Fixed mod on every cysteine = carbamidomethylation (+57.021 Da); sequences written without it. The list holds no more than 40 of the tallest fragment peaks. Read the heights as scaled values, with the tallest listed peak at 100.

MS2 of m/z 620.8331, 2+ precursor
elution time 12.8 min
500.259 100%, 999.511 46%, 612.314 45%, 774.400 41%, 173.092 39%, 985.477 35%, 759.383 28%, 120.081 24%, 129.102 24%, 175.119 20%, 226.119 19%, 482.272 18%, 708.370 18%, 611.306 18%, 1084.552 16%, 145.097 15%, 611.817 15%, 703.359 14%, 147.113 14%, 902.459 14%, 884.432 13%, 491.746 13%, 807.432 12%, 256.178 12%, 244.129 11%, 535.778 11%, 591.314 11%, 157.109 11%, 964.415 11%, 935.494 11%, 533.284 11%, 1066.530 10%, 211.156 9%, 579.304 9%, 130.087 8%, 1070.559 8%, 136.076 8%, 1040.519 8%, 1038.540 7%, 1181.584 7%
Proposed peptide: RVPEPEVQMR, 90%
Precursor error: +9.9 ppm
Precursor neutral mass: 1239.652 Da
Order taken from the database: P3-E4, P5-E6
Identified fragments: 157.109 = y1-H2O, 175.119 = y1, 256.178 = b2, 482.272 = b4, 533.284 = y4, 611.817 = precursor-H2O^2, 612.314 = precursor-NH3^2, 708.370 = b6, 759.383 = y6, 807.432 = b7, 935.494 = b8, 985.477 = y8, 1038.540 = a9, 1066.530 = b9, 1084.552 = y9
Apparently also in the isolation window: TAAPQALDDAAAK, 2+, precursor 621.82. Ions: 147.113 = y1, 173.092 = b2, 244.129 = b3, 703.359 = y7, 774.400 = y8, 902.459 = y9, 999.511 = y10

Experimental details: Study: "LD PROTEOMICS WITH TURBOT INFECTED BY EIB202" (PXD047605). Material from Scophthalmus maximus was analysed. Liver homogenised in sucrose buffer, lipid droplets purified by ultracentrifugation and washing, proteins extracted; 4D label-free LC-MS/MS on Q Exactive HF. Sample details: material: liver lipid droplets; time: 48 hours post-injection; treatment: PBS injection (control). Digestion of the proteins employed trypsin. Note that the data were acquired on Q Exactive HF with HCD fragmentation.